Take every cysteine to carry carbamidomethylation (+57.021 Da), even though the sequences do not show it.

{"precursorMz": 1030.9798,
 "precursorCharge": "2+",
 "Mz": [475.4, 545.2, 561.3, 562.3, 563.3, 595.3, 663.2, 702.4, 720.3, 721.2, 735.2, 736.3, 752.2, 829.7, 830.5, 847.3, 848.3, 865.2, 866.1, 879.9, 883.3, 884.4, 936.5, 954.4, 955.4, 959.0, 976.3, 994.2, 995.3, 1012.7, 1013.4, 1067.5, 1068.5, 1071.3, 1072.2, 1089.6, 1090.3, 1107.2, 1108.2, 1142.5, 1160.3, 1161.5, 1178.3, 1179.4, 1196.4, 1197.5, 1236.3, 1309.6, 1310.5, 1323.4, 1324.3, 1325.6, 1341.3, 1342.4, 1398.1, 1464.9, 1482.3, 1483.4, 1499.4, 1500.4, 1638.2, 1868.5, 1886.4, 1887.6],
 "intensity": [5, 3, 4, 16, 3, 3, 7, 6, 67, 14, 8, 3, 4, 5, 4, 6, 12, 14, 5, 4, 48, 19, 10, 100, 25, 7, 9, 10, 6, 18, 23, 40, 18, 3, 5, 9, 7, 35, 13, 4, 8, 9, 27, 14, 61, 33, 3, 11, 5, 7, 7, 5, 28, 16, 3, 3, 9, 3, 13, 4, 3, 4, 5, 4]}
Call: TSDSGNW(+3.99)IEIAYGTSSGGVR
Estimated confidence: high, 85%
Modified residues: oxidation to kynurenine on W7
Chemical formula: C86H133N25O34
Theoretical neutral mass: 2059.9447 Da
Mass error: +0.2 ppm
Intensity explained: 82%
Organism: Homo sapiens
Fragment matches:
* 562.3 = y6
* 563.3 = y6 isotope
* 663.2 = y7
* 720.3 = y8
* 721.2 = y8 isotope
* 735.2 = b7-NH3
* 736.3 = b7-NH3 isotope
* 752.2 = b7
* 847.3 = b8-H2O
* 848.3 = b8-NH3
* 865.2 = b8
* 866.1 = b8 isotope
* 883.3 = y9
* 884.4 = y9 isotope
* 954.4 = y10
* 955.4 = y10 isotope
* 976.3 = b9-H2O
* 994.2 = b9
* 995.3 = b9 isotope
* 1067.5 = y11
* 1068.5 = y11 isotope
* 1090.3 = b10-NH3
* 1107.2 = b10
* 1108.2 = b10 isotope
* 1160.3 = b11-H2O
* 1161.5 = b11-NH3
* 1178.3 = b11
* 1179.4 = b11 isotope
* 1196.4 = y12
* 1197.5 = y12 isotope
* 1309.6 = y13
* 1310.5 = y13 isotope
* 1323.4 = b12-H2O
* 1324.3 = b12-NH3
* 1341.3 = b12
* 1342.4 = b12 isotope
* 1499.4 = b14 or y14

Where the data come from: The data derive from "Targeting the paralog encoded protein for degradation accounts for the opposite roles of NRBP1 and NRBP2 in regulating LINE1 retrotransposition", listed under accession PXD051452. The specimen is from Homo sapiens. The protease here was trypsin. Fragment tolerance: 0.5 m/z.